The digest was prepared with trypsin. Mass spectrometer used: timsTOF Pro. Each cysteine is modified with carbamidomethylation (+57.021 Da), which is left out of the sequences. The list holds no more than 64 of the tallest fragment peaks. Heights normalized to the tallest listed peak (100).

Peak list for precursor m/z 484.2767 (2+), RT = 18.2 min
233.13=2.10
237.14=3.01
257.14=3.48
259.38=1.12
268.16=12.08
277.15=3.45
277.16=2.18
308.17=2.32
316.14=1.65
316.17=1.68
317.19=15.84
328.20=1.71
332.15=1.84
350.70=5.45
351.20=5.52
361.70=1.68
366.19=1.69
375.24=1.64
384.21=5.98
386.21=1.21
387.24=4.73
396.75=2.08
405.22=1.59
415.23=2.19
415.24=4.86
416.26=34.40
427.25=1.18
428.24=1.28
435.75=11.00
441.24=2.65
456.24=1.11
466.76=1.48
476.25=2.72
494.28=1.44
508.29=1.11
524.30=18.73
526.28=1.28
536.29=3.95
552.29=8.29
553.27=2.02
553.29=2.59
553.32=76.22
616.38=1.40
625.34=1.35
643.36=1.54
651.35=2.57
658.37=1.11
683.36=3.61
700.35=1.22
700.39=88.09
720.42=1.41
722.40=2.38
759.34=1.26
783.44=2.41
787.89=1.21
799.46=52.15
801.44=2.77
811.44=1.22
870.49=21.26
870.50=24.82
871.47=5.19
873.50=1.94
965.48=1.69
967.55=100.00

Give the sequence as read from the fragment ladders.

A precursor at m/z 484.2767 with charge 2+ means a neutral mass of 966.539 Da.

The y series is read from the C-terminus and starts from water plus a proton (19.018):
y? 317.19: +298.17 = a gap (residues unknown)
y? 416.26: +99.07 = V
y? 553.32: +137.06 = H
y? 700.39: +147.07 = F
y? 799.46: +99.07 = V
y? 870.50: +71.04 = A
Last y ion to MH+: 97.05 = P

Here is the b series, read from the N-terminus and starting from a proton (1.007):
b? 268.16: +267.15 = a gap (residues unknown)
b? 415.24: +147.08 = F
b? 552.29: +137.05 = H
b? 651.35: +99.06 = V
b? 722.40: +71.05 = A
Remainder from the last b ion to MH+ minus water: 227.14 = a gap (could be A + R, or L/I + N, or Q + V, in either order)

These steps get as far as PAVFHVA[gap 227.14], leaving the gaps open.

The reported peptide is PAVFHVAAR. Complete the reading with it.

227.14 Da is AR, whose residues add up to 227.138.
Peptide mass: 966.540 Da (calculated).

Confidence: 0.99
Labelled peaks: 967.55 is p, 700.39 is y(6), 553.32 is y(5), 799.46 is y(7), 416.26 is y(4), 870.50 is y(8), 524.30 is a(5), 317.19 is y(3), 268.16 is b(3), 435.75 is y(8)^2, 552.29 is b(5), 350.70 is y(6)^2, 415.24 is b(4), 387.24 is a(4), 536.29 is y(5)-NH3, 683.36 is y(6)-NH3, 237.14 is HV internal, 651.35 is b(6), 722.40 is b(7), 361.70 is b(7)^2